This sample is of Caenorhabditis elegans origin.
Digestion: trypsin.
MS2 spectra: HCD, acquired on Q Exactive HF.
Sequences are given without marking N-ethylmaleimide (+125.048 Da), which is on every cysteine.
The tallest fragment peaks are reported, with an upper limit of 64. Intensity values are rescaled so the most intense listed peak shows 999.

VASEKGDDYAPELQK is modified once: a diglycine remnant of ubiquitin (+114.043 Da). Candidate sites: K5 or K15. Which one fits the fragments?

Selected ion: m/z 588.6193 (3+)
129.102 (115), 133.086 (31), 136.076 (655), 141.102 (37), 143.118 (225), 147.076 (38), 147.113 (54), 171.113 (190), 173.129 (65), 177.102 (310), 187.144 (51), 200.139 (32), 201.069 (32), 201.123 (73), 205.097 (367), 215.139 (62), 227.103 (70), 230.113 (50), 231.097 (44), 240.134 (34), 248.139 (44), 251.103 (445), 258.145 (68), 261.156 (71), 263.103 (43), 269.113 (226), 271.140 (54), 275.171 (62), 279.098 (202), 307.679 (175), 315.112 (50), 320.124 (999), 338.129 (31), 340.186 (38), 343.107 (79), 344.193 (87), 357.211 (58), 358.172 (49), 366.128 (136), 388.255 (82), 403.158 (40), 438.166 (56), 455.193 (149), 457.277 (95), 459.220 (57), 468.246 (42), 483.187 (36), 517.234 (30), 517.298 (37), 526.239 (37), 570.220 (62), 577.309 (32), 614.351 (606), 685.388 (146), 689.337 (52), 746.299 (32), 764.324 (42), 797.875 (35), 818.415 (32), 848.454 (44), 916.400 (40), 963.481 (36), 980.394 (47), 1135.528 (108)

Assigned site K5: VASEK(gg)GDDYAPELQK. When tested against y5++ at 307.679, y5+ at 614.351 and y6+ at 685.388, the placement at K5 holds and the placement at K15 does not.

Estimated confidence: confident
Interpreted peaks:
immonium Y	136.08
y5+	614.35
a2+	143.12
b2+	171.11
y5++	307.68
y6+	685.39
y1-H2O+	129.10
y10+	1135.53
y3+	388.26
b3+	258.15
y2+	275.17
internal SEK(gg)	459.22
y1+	147.11
y11++	689.34
y7+	848.45
internal PELQ	468.25
b8+	916.40
internal PEL	340.19
y4+	517.30
y8+	963.48
b3-H2O+	240.13